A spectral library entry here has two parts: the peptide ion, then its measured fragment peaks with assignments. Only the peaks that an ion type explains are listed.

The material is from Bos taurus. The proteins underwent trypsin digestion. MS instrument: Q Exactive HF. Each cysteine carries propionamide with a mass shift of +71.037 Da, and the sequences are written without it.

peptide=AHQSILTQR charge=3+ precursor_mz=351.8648
(74.060,53) "immonium T",
(84.045,61) "immonium Q-NH3",
(86.097,999) "immonium L/I",
(101.071,21) "immonium Q",
(110.071,62) "immonium H",
(112.087,29) "immonium R-NH3",
(175.119,225) "y1",
(199.181,67) "internal-IL-CO",
(203.595,38) "b4-H2O++",
(209.104,153) "b2",
(227.174,36) "internal-IL",
(250.154,20) "y4-H2O++",
(286.150,40) "y2-NH3",
(303.177,74) "y2",
(337.162,71) "b3",
(404.225,300) "y3",
(406.181,72) "b4-H2O",
(424.193,106) "b4",
(499.298,98) "y4-H2O",
(517.311,209) "y4",
(519.267,86) "b5-H2O",
(537.277,29) "b5"
Reliability: near certain, 99%

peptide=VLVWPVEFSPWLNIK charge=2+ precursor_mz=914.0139
(129.103,38) "y1-H2O",
(130.086,28) "y1-NH3",
(147.113,56) "y1",
(159.092,433) "immonium W",
(169.134,162) "internal-PV-CO",
(185.165,220) "a2",
(197.128,131) "internal-PV",
(200.139,73) "internal-LN-CO",
(213.160,999) "b2",
(228.134,94) "internal-LN",
(256.144,29) "internal-WP-CO",
(258.160,124) "internal-VW-CO",
(260.197,51) "y2",
(284.139,68) "internal-WP",
(286.155,171) "internal-VW",
(312.228,492) "b3",
(326.172,137) "internal-PVE",
(374.240,73) "y3",
(383.207,55) "internal-VWP",
(397.223,28) "internal-PWL",
(399.239,76) "internal-LVW",
(470.311,96) "a4",
(473.240,42) "internal-PVEF",
(487.322,59) "y4",
(498.308,178) "b4",
(511.267,51) "internal-PWLN",
(560.272,62) "internal-PVEFS",
(595.360,29) "b5",
(624.351,49) "internal-PWLNI",
(665.363,127) "y11++",
(758.400,112) "y12++",
(758.903,133) "y12++ iso1",
(770.457,320) "y6",
(857.489,150) "y7",
(1004.556,175) "y8",
(1133.596,185) "y9",
(1232.666,95) "y10",
(1312.696,42) "y11-NH3",
(1329.721,758) "y11",
(1515.795,65) "y12",
(1516.797,75) "y12 iso1"
Reliability: near certain, 99%

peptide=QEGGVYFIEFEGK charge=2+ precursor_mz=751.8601
(120.081,442) "immonium F",
(129.102,323) "y1-H2O",
(130.086,193) "y1-NH3",
(136.075,999) "immonium Y",
(147.113,428) "y1",
(204.134,658) "y2",
(230.113,309) "a2",
(240.097,178) "b2-H2O",
(241.081,224) "b2-NH3",
(258.109,235) "b2",
(263.139,156) "internal-VY",
(298.103,218) "b3-NH3",
(315.166,219) "y3-H2O",
(333.174,202) "y3",
(355.123,668) "b4-NH3",
(454.194,461) "b5-NH3",
(480.242,439) "y4",
(609.284,568) "y5",
(722.368,510) "y6",
(742.859,684) "precursor-H2O++",
(869.439,703) "y7",
(1005.470,189) "b9-H2O",
(1032.503,693) "y8",
(1245.612,293) "y11"
Reliability: near certain, 99%

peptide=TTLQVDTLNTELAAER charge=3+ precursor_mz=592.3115
(175.119,429) "y1",
(187.144,535) "internal-TL-CO",
(197.129,144) "internal-TL-H2O",
(203.102,382) "b2",
(215.139,270) "internal-TL",
(228.134,111) "internal-QV",
(231.097,124) "internal-TE",
(242.150,383) "internal-LQ",
(298.175,268) "b3-H2O",
(375.198,223) "y3",
(446.237,843) "y4",
(559.319,999) "y5",
(688.363,374) "y6",
(789.409,340) "y7",
(885.447,277) "y8-H2O",
(886.433,221) "y8-NH3",
(903.452,302) "y8"
Reliability: near certain, 99%

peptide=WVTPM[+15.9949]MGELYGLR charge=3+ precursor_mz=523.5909
(136.076,734) "immonium Y",
(143.118,128) "internal-GL-CO",
(159.091,175) "immonium W",
(171.112,96) "internal-GL",
(175.119,333) "y1",
(187.071,166) "internal-GE",
(201.124,115) "internal-VT",
(245.096,283) "internal-PM[+15.9949]",
(258.161,334) "a2",
(286.155,150) "b2",
(288.202,78) "y2",
(328.195,82) "y3-NH3",
(345.224,630) "y3",
(376.138,118) "internal-PM[+15.9949]M",
(387.199,103) "b3",
(508.288,999) "y4",
(562.199,141) "internal-PM[+15.9949]MGE",
(621.373,658) "y5",
(631.289,156) "b5",
(750.408,234) "y6",
(807.440,383) "y7",
(938.474,174) "y8"
Reliability: very likely, 90%
Runners-up: WVTPMM[+15.9949]GELYGLR [long shot, 5%]